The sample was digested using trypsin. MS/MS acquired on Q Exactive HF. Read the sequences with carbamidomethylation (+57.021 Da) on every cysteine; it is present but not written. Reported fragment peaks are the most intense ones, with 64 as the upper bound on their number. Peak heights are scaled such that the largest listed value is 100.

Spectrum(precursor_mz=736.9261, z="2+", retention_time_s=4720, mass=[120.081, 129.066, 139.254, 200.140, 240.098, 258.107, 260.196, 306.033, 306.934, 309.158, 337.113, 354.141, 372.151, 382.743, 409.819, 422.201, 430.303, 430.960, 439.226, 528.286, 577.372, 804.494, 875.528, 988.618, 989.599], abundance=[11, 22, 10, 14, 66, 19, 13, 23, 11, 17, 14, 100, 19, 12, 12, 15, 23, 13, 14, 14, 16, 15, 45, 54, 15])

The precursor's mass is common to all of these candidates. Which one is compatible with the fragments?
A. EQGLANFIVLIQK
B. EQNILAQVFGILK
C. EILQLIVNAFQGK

B, i.e. EQNILAQVFGILK. Matched fragment ions of the b and y series: 1 for A, 8 for B and 0 for C.

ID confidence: confident
Fragment ions: 120.081 is Imm-F, 240.098 is b2-H2O, 258.107 is b2, 260.196 is y2, 354.141 is b3-H2O, 372.151 is b3, 430.303 is y4, 577.372 is y5, 804.494 is y7, 875.528 is y8, 988.618 is y9